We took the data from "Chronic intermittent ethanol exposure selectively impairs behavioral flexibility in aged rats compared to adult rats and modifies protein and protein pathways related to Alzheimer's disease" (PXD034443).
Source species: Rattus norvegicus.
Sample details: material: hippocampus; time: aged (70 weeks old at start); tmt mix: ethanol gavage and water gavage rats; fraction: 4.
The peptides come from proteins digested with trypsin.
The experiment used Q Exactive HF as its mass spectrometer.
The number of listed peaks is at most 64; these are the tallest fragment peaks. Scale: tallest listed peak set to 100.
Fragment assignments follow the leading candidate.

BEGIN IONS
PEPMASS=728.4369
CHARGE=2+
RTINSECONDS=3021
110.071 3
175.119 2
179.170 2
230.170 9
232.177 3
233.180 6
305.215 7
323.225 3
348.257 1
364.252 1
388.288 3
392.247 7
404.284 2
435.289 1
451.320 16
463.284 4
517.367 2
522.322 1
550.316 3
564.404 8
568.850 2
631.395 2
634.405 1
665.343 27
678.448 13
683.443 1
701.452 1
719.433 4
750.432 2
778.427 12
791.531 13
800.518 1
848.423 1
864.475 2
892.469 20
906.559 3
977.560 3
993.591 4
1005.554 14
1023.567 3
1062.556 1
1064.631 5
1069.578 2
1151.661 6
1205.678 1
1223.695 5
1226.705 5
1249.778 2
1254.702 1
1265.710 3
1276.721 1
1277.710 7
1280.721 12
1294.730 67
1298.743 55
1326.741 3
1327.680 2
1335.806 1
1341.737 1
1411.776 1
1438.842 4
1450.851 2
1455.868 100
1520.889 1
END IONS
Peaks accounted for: y1 = 451.320; y2 = 564.404; y3 = 678.448; y4 = 791.531; y5 = 906.559; y6 = 993.591; y7 = 1064.631; b1 = 392.247; b2 = 463.284; b3 = 550.316; b4 = 665.343; b5 = 778.427; b6 = 892.469; b7 = 1005.554; a1 = 364.252; a2 = 435.289; a3 = 522.322; a5 = 750.432; a6 = 864.475; a7 = 977.560; prec-H2O^2+ = 719.433; prec = 1455.868; tag ion = 305.215
Sequences that fit:
1. [TMTpro]-SASDINLK[TMTpro]: almost certain
Mods: a TMTpro tag on the N-terminus and a TMTpro tag on K8 | Calculated monoisotopic mass: 1454.8590 Da | Neutral mass: 1454.859 Da | Stretches of unproven order: none